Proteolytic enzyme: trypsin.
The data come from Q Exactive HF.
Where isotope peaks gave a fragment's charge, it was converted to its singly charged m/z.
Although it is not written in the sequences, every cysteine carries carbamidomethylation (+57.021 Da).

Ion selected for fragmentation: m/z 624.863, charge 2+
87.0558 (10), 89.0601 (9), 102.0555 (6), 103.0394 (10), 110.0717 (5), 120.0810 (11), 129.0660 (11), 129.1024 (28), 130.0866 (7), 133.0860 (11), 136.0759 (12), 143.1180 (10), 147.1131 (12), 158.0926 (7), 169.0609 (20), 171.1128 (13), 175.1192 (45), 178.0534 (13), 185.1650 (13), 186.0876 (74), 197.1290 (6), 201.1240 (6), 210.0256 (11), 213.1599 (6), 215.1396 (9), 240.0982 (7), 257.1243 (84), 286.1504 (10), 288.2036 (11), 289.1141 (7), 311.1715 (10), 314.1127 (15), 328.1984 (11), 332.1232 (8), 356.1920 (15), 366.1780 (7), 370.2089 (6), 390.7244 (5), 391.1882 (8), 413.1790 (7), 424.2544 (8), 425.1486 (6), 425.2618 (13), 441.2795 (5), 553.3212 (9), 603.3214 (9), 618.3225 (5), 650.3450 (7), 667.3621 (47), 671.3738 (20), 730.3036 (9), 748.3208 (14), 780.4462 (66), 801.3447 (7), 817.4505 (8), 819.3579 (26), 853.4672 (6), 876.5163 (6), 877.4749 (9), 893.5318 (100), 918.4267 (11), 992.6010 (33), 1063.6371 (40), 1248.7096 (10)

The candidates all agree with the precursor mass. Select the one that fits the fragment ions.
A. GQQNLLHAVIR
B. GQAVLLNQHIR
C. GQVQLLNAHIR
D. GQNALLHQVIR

Best fit: B
Tally of matched b and y ions: 4 for A, 13 for B, 5 for C and 4 for D.

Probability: 99%
Fragment matches: 87.0558 [Imm-N], 110.0717 [Imm-H], 143.1180 [internal-AV-CO], 158.0926 [a2], 169.0609 [b2-NH3], 171.1128 [internal-AV], 175.1192 [y1], 185.1650 [internal-VL-CO], 186.0876 [b2], 213.1599 [internal-VL], 240.0982 [b3-NH3], 257.1243 [b3], 288.2036 [y2], 328.1984 [a4], 356.1920 [b4], 390.7244 [y6^2], 425.2618 [y3], 553.3212 [y4], 667.3621 [y5], 780.4462 [y6], 893.5318 [y7], 992.6010 [y8], 1063.6371 [y9], 1248.7096 [precursor]